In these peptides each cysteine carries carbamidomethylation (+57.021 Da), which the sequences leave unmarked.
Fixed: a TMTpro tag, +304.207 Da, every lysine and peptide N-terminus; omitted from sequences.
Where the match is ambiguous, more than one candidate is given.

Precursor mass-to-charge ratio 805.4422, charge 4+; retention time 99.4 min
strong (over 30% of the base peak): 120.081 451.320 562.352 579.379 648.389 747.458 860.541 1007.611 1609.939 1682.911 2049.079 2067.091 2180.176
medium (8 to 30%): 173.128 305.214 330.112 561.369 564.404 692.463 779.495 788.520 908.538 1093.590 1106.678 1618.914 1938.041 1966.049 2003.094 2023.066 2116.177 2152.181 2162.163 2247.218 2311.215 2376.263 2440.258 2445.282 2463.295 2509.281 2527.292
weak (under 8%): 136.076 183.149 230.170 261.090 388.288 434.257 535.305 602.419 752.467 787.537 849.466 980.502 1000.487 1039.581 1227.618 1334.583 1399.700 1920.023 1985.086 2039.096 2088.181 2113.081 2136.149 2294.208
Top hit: ETLVIFVADM[Oxidation]SRPWTIMESLQK (0.98)
Modifications: oxidation on M10
Monoisotopic mass: 3217.7376 Da
Precursor error: +0.6 ppm
Bonds covered: 16 of 21
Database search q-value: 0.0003
Peak identities: 120.081 [imm(F)], 261.090 [int(ME)], 305.214 [cleaved tag], 434.257 [b1+], 451.320 [y1+], 535.305 [b2+], 561.369 [y2-H2O+], 562.352 [y2-NH3+], 579.379 [y2+], 648.389 [b3+], 692.463 [y3+], 747.458 [b4+], 779.495 [y4+], 860.541 [b5+], 908.538 [y5+], 1007.611 [b6+], 1039.581 [y6+], 1106.678 [b7+], 1618.914 [b12-CH4SO+], 1682.911 [b12+], 1938.041 [a14+], 1966.049 [b14+], 2003.094 [b15-CH4SO+], 2039.096 [a15+], 2049.079 [b15-H2O+], 2067.091 [b15+], 2113.081 [y15+], 2116.177 [b16-CH4SO+], 2152.181 [a16+], 2162.163 [b16-H2O+], 2180.176 [b16+], 2247.218 [b17-CH4SO+], 2294.208 [b17-NH3+], 2311.215 [b17+], 2376.263 [b18-CH4SO+], 2440.258 [b18+], 2463.295 [b19-CH4SO+], 2509.281 [b19-H2O+], 2527.292 [b19+]

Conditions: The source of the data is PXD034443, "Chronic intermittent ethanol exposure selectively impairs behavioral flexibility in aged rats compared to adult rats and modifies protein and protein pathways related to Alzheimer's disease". The sample was sourced from Rattus norvegicus. Sample details: material: hippocampus; time: young adult (8 weeks old at start); tmt mix: ethanol gavage and water gavage rats; fraction: 15. enzyme=trypsin. Mass spectrometer: Q Exactive HF.